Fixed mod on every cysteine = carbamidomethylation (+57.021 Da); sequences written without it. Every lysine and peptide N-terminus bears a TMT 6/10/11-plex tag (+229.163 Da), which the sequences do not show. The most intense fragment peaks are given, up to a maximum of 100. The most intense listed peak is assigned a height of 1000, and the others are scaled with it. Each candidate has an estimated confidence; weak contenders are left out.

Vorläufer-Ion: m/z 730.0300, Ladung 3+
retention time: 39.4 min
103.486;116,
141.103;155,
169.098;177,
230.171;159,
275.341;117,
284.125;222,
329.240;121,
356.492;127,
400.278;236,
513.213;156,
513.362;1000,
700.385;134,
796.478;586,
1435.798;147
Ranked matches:
1. VALPADEAAPAVPDEPMEH	90%
Modified residues: only the fixed ones | Formula: C93[13C]4H151N22[15N]O32S | Calculated mass: 2187.0721 Da | Matched intensity: 81% | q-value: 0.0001 | Observed mass: 2187.068 Da | Order taken from the database: P4-D6, E7-E15, P16-H19
Fragment matches: internal-PA-CO 141.103, internal-PA 169.098, intact tag 230.171, internal-PAD 284.125, b1 329.240, b2 400.278, y4 513.213, b3 513.362, b6 796.478

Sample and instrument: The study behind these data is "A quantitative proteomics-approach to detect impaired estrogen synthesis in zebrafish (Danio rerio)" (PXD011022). In terms of species, the sample is from Danio rerio. Conditions of this sample: material: testis; time: 21 days exposure. Digested with trypsin. These spectra were measured on Q Exactive.